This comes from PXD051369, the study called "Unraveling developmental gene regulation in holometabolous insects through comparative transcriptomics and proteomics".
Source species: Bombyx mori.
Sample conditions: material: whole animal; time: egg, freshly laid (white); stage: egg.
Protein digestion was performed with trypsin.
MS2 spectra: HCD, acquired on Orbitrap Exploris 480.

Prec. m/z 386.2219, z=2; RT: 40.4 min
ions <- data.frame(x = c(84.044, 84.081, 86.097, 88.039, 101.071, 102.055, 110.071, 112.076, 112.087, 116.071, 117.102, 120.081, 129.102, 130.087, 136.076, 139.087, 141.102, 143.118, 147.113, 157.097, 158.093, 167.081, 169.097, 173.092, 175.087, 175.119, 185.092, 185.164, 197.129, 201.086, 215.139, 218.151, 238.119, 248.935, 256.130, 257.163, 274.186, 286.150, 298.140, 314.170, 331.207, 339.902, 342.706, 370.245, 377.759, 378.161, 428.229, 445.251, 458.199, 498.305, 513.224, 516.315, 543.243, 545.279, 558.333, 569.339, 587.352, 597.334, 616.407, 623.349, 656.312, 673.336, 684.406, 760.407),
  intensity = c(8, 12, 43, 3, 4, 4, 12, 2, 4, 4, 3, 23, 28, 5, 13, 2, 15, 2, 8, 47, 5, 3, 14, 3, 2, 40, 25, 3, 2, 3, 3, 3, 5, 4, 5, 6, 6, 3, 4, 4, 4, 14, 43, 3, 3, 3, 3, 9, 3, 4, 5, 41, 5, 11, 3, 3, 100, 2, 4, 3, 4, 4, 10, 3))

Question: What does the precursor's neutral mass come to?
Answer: 770.429 Da [(m/z − 1.00728) × 2].

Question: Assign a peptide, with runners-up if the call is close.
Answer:
  SPAELVR - 99%

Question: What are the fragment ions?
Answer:
imm E-H2O 84.044
imm L/I 86.097
imm E 102.055
imm R-NH3 112.087
internal PA-CO 141.102
a2 157.097
y1-NH3 158.093
b2-H2O 167.081
internal PA 169.097
internal AE-CO 173.092
y1 175.119
b2 185.092
internal AE 201.086
b3-H2O 238.119
b3 256.130
y2-NH3 257.163
y2 274.186
internal PAE 298.140
internal AEL 314.170
y6++ 342.706
y3-NH3 370.245
y4-H2O 498.305
y4 516.315
y5-H2O 569.339
y5 587.352
y6 684.406

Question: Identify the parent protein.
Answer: Protein Mo25 (A0A8R2MAX9), residues 10 to 16.